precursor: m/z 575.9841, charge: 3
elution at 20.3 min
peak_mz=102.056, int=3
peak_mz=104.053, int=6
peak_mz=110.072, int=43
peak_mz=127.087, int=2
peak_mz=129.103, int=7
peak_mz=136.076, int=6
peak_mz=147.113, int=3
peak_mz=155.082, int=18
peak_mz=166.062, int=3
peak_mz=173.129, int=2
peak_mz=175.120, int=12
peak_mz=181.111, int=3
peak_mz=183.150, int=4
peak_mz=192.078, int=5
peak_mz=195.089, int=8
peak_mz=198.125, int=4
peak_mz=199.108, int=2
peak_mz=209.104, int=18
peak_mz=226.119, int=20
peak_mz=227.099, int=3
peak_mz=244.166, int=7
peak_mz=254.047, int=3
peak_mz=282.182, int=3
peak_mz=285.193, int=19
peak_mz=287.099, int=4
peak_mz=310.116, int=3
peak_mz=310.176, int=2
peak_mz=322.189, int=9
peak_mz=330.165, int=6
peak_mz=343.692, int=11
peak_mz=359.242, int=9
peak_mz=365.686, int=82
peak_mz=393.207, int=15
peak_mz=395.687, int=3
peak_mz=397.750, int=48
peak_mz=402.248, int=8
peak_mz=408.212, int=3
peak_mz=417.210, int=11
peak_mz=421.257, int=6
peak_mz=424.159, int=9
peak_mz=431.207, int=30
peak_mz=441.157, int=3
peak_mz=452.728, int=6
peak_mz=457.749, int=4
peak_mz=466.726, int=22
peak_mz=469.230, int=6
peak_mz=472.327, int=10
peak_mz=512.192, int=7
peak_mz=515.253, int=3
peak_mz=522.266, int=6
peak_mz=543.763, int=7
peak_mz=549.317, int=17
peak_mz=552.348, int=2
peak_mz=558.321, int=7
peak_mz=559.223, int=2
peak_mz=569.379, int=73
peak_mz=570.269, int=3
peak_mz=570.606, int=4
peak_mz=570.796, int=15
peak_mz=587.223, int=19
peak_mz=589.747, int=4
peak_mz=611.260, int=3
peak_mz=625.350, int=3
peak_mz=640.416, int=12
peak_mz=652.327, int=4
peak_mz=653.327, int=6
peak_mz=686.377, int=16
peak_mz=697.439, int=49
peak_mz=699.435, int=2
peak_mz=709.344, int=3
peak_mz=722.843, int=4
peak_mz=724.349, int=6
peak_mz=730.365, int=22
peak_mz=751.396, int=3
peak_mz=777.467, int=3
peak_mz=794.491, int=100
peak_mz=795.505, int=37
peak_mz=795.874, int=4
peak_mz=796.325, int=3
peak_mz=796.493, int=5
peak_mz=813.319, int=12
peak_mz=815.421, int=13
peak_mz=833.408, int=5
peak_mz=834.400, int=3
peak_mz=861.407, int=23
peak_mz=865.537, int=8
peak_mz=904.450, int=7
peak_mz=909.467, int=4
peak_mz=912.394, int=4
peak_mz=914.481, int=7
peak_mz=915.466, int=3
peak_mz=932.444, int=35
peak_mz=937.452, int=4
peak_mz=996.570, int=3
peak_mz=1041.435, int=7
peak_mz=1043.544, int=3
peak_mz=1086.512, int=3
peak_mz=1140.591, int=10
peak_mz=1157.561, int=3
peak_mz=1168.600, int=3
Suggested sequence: AHLVHGDMAPGAPIALR
Est. probability: 99%
Other contenders: none close
Modified residues: none
Elemental formula: C76H124N24O20S
Mass error: +9.3 ppm
Matched intensity: 65%
Cleavages seen: 13 of 16
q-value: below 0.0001
From protein: Aconitate hydratase A (DVU_1064, Q72D65)
Residues: 12-28
Organism: Nitratidesulfovibrio vulgaris
Measured neutral mass: 1724.930 Da
Order not fixed by the main ion series: A1-H2, G6-D7, A15-L16
Labelled peaks: imm(M) at 104.053; imm(H) at 110.072; internal PG-CO at 127.087; internal PG at 155.082; y1 at 175.120; a2 at 181.111; b2 at 209.104; internal APG at 226.119; internal API at 282.182; y5++ at 285.193; internal HGD at 310.116; b3 at 322.189; y3 at 359.242; b7++ at 365.686; y8++ at 397.750; b4 at 421.257; b8++ at 431.207; internal HGDM at 441.157; b9++ at 466.726; y4 at 472.327; b10++ at 515.253; b11++ at 543.763; y5-NH3 at 552.348; b5 at 558.321; y5 at 569.379; y6 at 640.416; y7 at 697.439; b7 at 730.365; y8-NH3 at 777.467; y8 at 794.491; a8 at 833.408; b8 at 861.407; y9 at 865.537; a9 at 904.450; b9 at 932.444; y10 at 996.570; b11 at 1086.512; b12 at 1157.561
Likely interfering peptide: HGNDYPEVEHFVQR/3 at m/z 576.27, with b2 at 195.089; y3 at 402.248; b4 at 424.159; y4 at 549.317; b5 at 587.223; y5 at 686.377; b7 at 813.319; y6 at 815.421; b8 at 912.394; b9 at 1041.435; y9 at 1140.591

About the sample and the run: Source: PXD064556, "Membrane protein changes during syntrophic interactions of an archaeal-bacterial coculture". Species listed for the study: Nitratidesulfovibrio vulgaris str. Hildenborough and Methanococcus maripaludis S2. Sample conditions: material: whole cells; medium: CCMA medium, anaerobic, 37 °C; time: stationary phase. For digestion, trypsin was used. How were the spectra acquired? On Orbitrap Exploris 480, using HCD.